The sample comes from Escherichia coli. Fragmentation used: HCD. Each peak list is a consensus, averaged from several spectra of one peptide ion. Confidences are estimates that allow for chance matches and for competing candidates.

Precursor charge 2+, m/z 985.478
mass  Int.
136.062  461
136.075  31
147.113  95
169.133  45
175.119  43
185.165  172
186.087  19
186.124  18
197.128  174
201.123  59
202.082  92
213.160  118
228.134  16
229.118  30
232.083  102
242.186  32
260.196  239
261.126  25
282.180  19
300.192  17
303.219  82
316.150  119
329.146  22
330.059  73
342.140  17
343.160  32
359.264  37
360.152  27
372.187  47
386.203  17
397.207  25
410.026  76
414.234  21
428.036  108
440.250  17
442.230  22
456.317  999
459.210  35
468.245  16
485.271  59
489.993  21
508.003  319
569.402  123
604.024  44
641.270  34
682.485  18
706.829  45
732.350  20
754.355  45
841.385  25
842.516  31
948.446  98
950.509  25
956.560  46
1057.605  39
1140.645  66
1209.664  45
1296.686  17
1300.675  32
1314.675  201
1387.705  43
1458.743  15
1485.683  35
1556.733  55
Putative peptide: IVSNASC[Carbamidomethyl]T[Phospho]TNC[Carbamidomethyl]IIPVIK (moderate, 80%) or IVSNAS[Phospho]C[Carbamidomethyl]TTNC[Carbamidomethyl]IIPVIK (very low, 10%) or IVSNASC[Carbamidomethyl]TT[Phospho]NC[Carbamidomethyl]IIPVIK (very low, 5%)
The site of the modification is ambiguous.
Taxon: Escherichia coli
Fragment assignments (first sequence):
| m/z | ion |
|---|---|
| 456.32 | y4 |
| 260.20 | y2 |
| 197.13 | int PV |
| 185.17 | a2 |
| 569.40 | y5 |
| 213.16 | b2 |
| 147.11 | y1 |
| 202.08 | int SN |
| 1140.65 | y10-H3PO4 |
| 485.27 | b5 |
| 1556.73 | y13 |
| 372.19 | int VSNA |
| 956.56 | y8 |
| 169.13 | int PV-CO |
| 1387.71 | y12-H3PO4 |
| 1057.61 | y9 |
| 359.26 | y3 |
| 1485.68 | y12 |
| 242.19 | y2-H2O |
| 1300.68 | y11-H3PO4 |
| 842.52 | y7 |
| 360.15 | int SNAS |
| 397.21 | b4-NH3 |
| 414.23 | b4 |
| 186.09 | int NA |
| 282.18 | b3-H2O |
| 682.49 | y6 |
| 300.19 | b3 |
| 468.25 | b5-NH3 |
| 1458.74 | y13-H3PO4 |